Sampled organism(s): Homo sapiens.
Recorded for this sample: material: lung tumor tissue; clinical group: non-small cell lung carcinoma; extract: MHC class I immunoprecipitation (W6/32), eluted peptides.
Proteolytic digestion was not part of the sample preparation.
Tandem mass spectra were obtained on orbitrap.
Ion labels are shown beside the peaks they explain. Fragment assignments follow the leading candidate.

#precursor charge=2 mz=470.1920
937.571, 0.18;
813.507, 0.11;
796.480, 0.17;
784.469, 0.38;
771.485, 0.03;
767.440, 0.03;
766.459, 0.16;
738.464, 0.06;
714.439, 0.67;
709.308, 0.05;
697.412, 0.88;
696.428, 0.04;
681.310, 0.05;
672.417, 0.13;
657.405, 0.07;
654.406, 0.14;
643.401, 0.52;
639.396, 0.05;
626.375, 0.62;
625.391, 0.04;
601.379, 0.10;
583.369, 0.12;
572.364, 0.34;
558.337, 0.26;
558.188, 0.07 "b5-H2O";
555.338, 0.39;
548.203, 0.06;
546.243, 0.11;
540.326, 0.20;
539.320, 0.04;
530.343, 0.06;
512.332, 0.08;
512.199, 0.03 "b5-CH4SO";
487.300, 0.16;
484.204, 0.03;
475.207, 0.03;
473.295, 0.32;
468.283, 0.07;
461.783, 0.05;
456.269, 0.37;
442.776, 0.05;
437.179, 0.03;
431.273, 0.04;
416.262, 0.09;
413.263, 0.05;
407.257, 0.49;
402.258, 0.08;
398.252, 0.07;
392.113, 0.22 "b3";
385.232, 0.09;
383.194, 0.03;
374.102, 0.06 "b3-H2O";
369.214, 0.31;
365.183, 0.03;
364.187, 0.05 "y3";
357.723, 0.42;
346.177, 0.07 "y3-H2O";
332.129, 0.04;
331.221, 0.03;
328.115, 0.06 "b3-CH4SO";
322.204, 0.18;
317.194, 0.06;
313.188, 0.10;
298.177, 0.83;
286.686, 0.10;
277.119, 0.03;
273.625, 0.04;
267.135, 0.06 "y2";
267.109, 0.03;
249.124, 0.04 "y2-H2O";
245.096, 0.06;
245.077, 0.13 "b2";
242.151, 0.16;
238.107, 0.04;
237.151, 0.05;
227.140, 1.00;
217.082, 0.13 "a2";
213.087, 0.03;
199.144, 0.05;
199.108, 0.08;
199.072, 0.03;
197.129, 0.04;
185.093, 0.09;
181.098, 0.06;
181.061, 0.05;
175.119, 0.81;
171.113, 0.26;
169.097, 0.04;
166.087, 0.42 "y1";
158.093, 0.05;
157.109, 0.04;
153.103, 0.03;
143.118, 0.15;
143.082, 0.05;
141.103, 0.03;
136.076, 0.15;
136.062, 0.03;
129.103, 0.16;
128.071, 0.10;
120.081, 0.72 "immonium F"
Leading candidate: DEM(+15.99)PSPTF, probability 0.90
Molecular formula: C40H58N8O16S
Monoisotopic mass: 938.3691 Da
Precursor error: +0.3 ppm
Bond coverage: 5 of 7
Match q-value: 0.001
Source protein: Apolipoprotein C-II (APOC2, P02655)
Location: 29-36
Apparently also in the isolation window: PSLVAAARR [z=2] - 175.119 = y1; 185.093 = b2; 298.177 = b3; 331.221 = y2; 402.258 = y3; 468.283 = b5; 473.295 = y4; 539.320 = b6; 643.401 = y6; 766.459 = b8